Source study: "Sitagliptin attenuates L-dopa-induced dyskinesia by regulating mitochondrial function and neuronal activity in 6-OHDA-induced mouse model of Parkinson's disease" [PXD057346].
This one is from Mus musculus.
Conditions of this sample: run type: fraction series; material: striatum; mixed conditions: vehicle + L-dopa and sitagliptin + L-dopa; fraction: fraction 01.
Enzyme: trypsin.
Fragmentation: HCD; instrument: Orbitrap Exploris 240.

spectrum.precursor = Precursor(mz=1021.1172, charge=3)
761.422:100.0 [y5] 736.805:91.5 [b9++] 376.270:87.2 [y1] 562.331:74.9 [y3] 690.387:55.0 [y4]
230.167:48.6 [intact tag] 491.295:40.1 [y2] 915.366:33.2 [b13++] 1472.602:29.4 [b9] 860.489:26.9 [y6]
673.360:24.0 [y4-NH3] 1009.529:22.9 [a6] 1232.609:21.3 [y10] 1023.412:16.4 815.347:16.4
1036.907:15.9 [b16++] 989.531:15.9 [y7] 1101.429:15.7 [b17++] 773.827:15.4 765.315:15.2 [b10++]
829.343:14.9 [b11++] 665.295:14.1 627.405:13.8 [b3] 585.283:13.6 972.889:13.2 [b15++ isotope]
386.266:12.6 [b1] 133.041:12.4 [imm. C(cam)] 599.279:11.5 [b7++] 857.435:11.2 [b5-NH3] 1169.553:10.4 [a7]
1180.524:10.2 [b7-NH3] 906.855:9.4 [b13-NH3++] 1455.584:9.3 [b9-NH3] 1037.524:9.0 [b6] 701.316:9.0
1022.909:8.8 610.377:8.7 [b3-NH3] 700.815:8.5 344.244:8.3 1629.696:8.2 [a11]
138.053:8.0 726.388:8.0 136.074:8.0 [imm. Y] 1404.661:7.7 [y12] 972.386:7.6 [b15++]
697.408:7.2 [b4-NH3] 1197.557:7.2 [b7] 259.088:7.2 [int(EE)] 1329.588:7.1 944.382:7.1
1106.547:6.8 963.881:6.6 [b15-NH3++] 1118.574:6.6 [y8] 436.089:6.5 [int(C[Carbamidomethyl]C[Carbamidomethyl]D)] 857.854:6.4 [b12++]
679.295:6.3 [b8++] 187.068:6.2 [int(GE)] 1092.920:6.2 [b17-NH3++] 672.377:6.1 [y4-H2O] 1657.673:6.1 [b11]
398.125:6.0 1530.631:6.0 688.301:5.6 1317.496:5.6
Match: [TMT6plex]-RLQSC[Carbamidomethyl]YC[Carbamidomethyl]C[Carbamidomethyl]DGQGDGGEEVAQADK[TMT6plex] (firm)
Cleavages seen: 18 of 22
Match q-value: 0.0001
Protein's organism: Mus musculus
Residues the ladder does not order: L2-Q3, S4-Y6